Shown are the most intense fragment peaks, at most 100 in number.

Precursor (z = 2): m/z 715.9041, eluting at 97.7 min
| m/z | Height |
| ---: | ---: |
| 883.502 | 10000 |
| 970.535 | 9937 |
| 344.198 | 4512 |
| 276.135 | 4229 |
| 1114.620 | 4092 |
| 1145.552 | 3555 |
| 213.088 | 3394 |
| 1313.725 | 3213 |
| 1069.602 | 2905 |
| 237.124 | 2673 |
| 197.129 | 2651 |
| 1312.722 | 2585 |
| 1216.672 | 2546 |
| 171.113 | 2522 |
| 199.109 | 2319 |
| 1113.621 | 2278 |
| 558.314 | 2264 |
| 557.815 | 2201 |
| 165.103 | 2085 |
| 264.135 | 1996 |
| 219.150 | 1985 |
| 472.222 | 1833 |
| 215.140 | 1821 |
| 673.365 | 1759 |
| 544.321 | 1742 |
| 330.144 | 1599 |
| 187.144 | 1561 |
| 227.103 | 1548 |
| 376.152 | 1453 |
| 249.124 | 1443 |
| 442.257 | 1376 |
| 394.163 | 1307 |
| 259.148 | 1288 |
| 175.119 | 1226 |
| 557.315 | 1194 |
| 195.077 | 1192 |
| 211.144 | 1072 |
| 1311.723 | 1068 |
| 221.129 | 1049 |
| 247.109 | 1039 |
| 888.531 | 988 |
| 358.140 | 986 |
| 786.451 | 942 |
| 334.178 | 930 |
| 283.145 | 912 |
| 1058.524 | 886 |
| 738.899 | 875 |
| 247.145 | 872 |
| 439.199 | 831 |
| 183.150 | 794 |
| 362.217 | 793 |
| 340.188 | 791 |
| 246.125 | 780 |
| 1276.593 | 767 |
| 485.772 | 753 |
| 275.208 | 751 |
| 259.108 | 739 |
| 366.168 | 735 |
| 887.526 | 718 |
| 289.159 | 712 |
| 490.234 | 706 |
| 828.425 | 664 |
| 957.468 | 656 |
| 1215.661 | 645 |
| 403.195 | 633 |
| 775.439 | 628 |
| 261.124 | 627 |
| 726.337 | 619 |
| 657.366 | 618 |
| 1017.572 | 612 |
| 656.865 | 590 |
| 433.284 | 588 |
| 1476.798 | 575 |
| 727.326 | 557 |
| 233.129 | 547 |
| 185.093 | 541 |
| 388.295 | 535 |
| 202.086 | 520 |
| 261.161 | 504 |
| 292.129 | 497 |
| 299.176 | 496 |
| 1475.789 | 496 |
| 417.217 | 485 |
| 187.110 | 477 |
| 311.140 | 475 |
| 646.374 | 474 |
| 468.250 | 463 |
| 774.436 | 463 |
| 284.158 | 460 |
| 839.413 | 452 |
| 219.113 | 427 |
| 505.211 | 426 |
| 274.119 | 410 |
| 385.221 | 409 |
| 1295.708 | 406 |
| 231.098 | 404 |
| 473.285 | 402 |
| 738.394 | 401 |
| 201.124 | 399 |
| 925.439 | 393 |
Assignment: ITFVSPIEAANIR
Confidence in the match: 0.99
Competing matches: none
PTMs: none
Calculated monoisotopic mass: 1429.7929 Da
Error: +0.5 ppm
Backbone bonds with an ion: 9 of 12
Measured neutral mass: 1429.794 Da
Residues whose order the peaks leave open: I1-T2, A10-I12
Interpreted peaks:
175.119,y1
187.144,a2
197.129,b2-H2O
215.140,b2
334.178,internal-FVS
340.188,internal-PIE
344.198,b3-H2O
385.221,y3-NH3
442.257,y8++
473.285,y4
485.772,y9++
544.321,y5
673.365,y6
786.451,y7
883.502,y8
970.535,y9
1069.602,y10
1216.672,y11

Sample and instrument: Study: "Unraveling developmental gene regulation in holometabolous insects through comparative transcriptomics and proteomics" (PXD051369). The biological source of the sample is Bombyx mori. Sample details: material: whole animal; time: pupa, day 3 post-pupation; stage: pupa. Enzymatic digestion was performed using trypsin. The instrument in this experiment was Orbitrap Exploris 480; ions were fragmented by HCD.